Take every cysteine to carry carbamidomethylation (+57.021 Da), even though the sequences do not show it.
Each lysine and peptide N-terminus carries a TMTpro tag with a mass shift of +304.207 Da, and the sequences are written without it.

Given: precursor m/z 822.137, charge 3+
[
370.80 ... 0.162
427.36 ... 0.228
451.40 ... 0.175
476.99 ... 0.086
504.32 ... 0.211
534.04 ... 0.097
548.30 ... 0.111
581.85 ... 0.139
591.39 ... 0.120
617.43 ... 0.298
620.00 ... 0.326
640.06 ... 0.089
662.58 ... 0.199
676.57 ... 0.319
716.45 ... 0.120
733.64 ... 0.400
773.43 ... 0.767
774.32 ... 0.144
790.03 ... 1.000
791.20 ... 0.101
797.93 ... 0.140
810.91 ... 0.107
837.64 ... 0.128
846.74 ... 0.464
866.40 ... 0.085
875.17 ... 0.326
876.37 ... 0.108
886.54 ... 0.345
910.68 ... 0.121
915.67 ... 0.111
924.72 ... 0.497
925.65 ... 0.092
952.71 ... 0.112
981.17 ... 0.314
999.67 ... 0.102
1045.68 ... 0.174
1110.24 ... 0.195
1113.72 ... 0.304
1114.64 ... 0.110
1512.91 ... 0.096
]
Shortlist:
  HGQLIVNDGINLLGVLEEAR (near certain)
Formula: C102[13C]7H183N29[15N]2O33 | Calculated mass: 2463.3770 Da | Share of listed intensity explained: 85% | Bond coverage: 15 of 19 | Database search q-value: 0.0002 | Protein's organism: Homo sapiens
Peak annotations: 370.80 (b4^2); 427.36 (b5^2); 476.99 (b6^2); 504.32 (y4); 534.04 (b7^2); 591.39 (b8^2); 617.43 (y5); 620.00 (b9^2); 676.57 (b10^2); 716.45 (y6); 733.64 (b11^2); 773.43 (y7); 774.32 (y7 M+1); 790.03 (b12^2); 837.64 (b13-18^2); 846.74 (b13^2); 875.17 (b14^2); 886.54 (y8); 910.68 (y17-18^2); 915.67 (b15-18^2); 924.72 (b15^2); 952.71 (b6); 981.17 (b16^2); 999.67 (y9); 1045.68 (b17^2); 1110.24 (b18^2); 1113.72 (y10); 1114.64 (y10 M+1); 1512.91 (y14)

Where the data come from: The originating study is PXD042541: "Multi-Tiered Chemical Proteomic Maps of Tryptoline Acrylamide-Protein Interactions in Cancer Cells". The material is from Homo sapiens. Sample details: strain: Ramos; material: cells. Protein cleavage by trypsin. Spectra were acquired by CID fragmentation. Fragment m/z values are accurate only to about 0.5.